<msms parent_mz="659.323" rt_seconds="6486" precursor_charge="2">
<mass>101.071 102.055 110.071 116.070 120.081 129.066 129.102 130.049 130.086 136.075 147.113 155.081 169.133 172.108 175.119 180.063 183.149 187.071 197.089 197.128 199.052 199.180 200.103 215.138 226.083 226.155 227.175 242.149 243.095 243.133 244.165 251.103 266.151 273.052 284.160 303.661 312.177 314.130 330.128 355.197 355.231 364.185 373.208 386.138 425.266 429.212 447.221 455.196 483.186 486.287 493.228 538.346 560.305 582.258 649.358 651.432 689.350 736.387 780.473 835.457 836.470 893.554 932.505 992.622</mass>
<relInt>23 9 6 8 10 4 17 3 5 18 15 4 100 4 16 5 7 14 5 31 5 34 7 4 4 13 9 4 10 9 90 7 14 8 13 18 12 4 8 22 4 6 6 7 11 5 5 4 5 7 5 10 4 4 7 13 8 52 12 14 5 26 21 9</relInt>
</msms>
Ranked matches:
1. C(+39.99)ELPVSYLEPK 0.75
Explained peaks: 244.165: y2, 736.387: y6, 355.197: y3-18, 932.505: y8, 136.075: Y immonium, 129.102: y1-18, 147.113: y1, 835.457: y7, 266.151: int PVS-18, 284.160: int PVS, 226.155: y2-18, 102.055: E immonium, 689.350: int PVSYLE, 273.052: b2, 386.138: b3, 649.358: y5, 486.287: y4, 364.185: int SYL, 373.208: y3, 493.228: int SYLE, 447.221: int PVSY, 483.186: b4, 130.086: y1-17, 560.305: int PVSYL, 582.258: b5, 455.196: a4

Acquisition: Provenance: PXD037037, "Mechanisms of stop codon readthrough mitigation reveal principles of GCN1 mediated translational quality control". Organisms in this study: Caenorhabditis elegans and Homo sapiens. The protein sample was treated with trypsin for digestion. Acquisition details: instrument Q Exactive HF, fragmentation HCD.